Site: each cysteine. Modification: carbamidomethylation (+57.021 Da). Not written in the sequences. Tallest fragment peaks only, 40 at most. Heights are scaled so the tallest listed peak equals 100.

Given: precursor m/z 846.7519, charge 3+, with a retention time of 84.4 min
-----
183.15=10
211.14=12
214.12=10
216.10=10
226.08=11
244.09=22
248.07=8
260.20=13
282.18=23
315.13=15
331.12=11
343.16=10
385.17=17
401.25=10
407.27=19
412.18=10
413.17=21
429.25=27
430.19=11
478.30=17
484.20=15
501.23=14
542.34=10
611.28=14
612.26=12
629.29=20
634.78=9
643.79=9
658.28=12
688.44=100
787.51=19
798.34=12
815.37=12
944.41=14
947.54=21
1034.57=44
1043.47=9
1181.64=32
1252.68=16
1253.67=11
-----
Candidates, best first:
1. QSDVAQWEVNEAFSCVPLAFIK | confident, 99%
Formula: C115H172N28O35S
Calculated mass: 2537.2261 Da
Matched intensity: 90%
Cleavages seen: 17 of 21
Neutral mass: 2537.234 Da
Residues whose order the peaks leave open: Q1-S2, N10-E11, P17-L18, I21-K22
Peak assignments: 260.20 -> y2 | 407.27 -> y3 | 478.30 -> y4 | 688.44 -> y6 | 787.51 -> y7 | 947.54 -> y8 | 1034.57 -> y9 | 1181.64 -> y10 | 1252.68 -> y11 | 216.10 -> b2 | 331.12 -> b3 | 430.19 -> b4 | 501.23 -> b5 | 629.29 -> b6 | 815.37 -> b7 | 944.41 -> b8 | 1043.47 -> b9 | 412.18 -> b4-H2O | 413.17 -> b4-NH3 | 484.20 -> b5-NH3 | 611.28 -> b6-H2O | 612.26 -> b6-NH3 | 798.34 -> b7-NH3 | 183.15 -> PL-CO internal | 211.14 -> PL internal | 214.12 -> VN internal | 226.08 -> NE-H2O internal | 244.09 -> NE internal | 248.07 -> SC internal | 282.18 -> PLA internal | 315.13 -> NEA internal | 343.16 -> EVN internal | 429.25 -> PLAF internal | 542.34 -> PLAFI internal

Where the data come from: Digestion of the proteins employed trypsin. Fragmentation by HCD.